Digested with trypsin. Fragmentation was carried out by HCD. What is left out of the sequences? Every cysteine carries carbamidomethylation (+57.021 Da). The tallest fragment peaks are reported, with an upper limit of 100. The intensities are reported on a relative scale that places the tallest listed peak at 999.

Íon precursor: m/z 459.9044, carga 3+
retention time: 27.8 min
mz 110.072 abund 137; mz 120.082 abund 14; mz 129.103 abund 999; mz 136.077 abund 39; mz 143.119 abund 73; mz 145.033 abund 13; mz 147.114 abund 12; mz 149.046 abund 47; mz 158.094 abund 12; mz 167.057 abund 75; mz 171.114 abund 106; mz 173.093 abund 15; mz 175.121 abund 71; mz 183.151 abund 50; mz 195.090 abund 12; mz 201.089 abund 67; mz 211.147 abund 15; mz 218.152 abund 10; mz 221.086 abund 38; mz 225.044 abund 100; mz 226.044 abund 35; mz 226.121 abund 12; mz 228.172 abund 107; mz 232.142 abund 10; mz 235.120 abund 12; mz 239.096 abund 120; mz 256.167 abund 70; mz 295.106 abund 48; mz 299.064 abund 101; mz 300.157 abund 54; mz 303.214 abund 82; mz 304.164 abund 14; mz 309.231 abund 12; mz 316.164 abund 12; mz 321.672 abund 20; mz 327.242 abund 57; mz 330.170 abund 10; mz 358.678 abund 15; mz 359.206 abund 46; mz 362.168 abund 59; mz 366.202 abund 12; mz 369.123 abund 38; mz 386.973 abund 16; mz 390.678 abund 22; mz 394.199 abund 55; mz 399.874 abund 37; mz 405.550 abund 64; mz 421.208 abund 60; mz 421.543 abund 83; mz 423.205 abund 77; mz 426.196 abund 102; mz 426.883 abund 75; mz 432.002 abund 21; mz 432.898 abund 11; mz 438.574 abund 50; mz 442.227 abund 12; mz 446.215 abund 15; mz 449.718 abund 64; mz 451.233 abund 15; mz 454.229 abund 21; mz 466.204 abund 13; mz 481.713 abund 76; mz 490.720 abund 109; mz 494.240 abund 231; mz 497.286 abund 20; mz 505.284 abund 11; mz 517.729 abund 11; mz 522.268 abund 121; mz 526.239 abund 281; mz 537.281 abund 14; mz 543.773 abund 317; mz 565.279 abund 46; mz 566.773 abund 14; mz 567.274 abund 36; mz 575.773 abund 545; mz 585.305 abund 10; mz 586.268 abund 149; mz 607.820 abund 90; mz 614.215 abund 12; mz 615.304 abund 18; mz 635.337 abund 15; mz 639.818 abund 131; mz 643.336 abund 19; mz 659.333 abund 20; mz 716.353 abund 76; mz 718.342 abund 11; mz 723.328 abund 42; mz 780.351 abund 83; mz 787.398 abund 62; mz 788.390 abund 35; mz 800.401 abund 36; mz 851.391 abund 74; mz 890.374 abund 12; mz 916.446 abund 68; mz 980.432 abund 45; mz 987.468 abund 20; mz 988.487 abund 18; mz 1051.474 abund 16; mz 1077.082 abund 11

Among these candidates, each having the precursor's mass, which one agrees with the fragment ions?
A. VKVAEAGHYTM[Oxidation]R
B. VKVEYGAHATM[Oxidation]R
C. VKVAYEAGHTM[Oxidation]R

Answer: A
Looking at matched b and y ions, we get 17 for A, 9 for B and 10 for C.

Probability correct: 99%
Fragment ions:
110.072,imm. H
136.077,imm. Y
158.094,y1-NH3
175.121,y1
211.147,b2-NH3
228.172,b2
300.157,internal-VAE
309.231,b3-H2O
327.242,b3
330.170,y5-CH4SO^2+
358.678,y6-CH4SO^2+
359.206,y3-CH4SO
362.168,y5^2+
390.678,y6^2+
394.199,y7-CH4SO^2+
423.205,y3
426.196,y7^2+
426.883,y11^3+
438.574,prec-CH4SO^3+
454.229,prec-NH3^3+
481.713,y8-H2O^2+
490.720,y8^2+
494.240,y9-CH4SO^2+
517.729,y9-NH3^2+
522.268,y4-CH4SO
526.239,y9^2+
543.773,y10-CH4SO^2+
566.773,y10-H2O^2+
575.773,y10^2+
586.268,y4
607.820,y11-CH4SO^2+
639.818,y11^2+
659.333,y5-CH4SO
716.353,y6-CH4SO
723.328,y5
780.351,y6
851.391,y7
980.432,y8
987.468,y9-CH4SO
1051.474,y9